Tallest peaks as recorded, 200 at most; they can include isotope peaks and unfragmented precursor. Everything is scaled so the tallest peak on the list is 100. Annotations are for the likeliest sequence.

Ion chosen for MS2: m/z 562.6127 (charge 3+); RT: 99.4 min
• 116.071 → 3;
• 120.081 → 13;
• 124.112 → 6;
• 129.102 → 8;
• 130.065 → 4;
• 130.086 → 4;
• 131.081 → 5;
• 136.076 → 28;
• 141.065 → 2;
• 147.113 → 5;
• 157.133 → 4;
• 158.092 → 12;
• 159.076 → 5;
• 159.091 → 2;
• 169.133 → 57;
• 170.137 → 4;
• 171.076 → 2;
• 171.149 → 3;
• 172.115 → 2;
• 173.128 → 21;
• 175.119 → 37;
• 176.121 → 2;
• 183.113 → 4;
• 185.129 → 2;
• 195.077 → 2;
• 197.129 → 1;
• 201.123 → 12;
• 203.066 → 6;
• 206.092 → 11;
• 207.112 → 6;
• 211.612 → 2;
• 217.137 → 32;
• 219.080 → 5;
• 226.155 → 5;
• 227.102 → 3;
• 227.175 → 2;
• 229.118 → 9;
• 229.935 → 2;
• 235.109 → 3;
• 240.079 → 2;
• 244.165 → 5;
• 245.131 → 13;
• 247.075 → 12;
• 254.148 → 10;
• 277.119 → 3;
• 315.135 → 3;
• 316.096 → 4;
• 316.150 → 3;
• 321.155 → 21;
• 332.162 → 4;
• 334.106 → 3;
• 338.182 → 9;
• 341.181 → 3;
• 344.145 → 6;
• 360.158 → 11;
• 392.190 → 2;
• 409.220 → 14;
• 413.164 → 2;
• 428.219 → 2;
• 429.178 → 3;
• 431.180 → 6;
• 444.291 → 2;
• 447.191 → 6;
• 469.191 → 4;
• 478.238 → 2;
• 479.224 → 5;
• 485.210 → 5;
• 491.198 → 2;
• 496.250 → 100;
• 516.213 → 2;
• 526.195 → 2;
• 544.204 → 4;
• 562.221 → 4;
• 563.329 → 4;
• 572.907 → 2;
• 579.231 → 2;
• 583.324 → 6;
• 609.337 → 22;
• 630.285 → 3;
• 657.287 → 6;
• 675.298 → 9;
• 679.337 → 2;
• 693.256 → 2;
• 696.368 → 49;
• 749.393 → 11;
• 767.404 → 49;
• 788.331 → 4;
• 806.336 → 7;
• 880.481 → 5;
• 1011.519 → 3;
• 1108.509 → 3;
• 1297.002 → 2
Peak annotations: 175.119 y1, 338.182 y2, 409.220 y3, 496.250 y4, 609.337 y5, 696.368 y6, 767.404 y7, 880.481 y8, 1011.519 y9, 245.131 b2, 332.162 b3, 447.191 b4, 675.298 b6, 806.336 b7, 158.092 y1-NH3, 321.155 y2-NH3, 392.190 y3-NH3, 478.238 y4-H2O, 479.224 y4-NH3, 679.337 y6-NH3, 749.393 y7-H2O, 429.178 b4-H2O, 657.287 b6-H2O, 788.331 b7-H2O, 217.137 a2, 131.081 internal-AS-CO, 141.065 internal-AS-H2O, 157.133 internal-IA-CO, 159.076 internal-AS, 173.128 internal-SI-CO, 183.113 internal-SI-H2O, 185.129 internal-IA, 201.123 internal-SI, 203.066 internal-SD, 207.112 internal-AY-CO, 219.080 internal-MS, 229.118 internal-DI, 235.109 internal-AY, 247.075 internal-DM, 316.096 internal-MSD-H2O, 316.150 internal-SDI, 334.106 internal-MSD, 344.145 internal-DID, 360.158 internal-IDM, 431.180 internal-SDID, 136.076 immonium Y, 176.121 y1 isotope
Peptide call: LMSDIDMIASISAYR
Estimated probability: 99%
Mods: none | Monoisotopic mass: 1684.8164 Da | Matched intensity: 73% | Bond coverage: 12 of 14 | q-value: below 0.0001 | Source protein: Thioesterase superfamily protein (BG04_3105, A0A0B6ARB4) | Location: 33-47 | Species: Priestia megaterium | Neutral mass: 1684.816 Da | Order taken from the database: L1-M2, I5-D6

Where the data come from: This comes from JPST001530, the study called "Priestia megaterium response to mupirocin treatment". Organism(s): Priestia megaterium NBRC 15308 = ATCC 14581. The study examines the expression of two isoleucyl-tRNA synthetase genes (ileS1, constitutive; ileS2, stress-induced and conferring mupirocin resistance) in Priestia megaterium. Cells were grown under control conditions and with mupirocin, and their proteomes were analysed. Recorded for this sample: strain: NBRC 15308 (ATCC 14581). The digestion used trypsin. The experiment used Q Exactive as its mass spectrometer.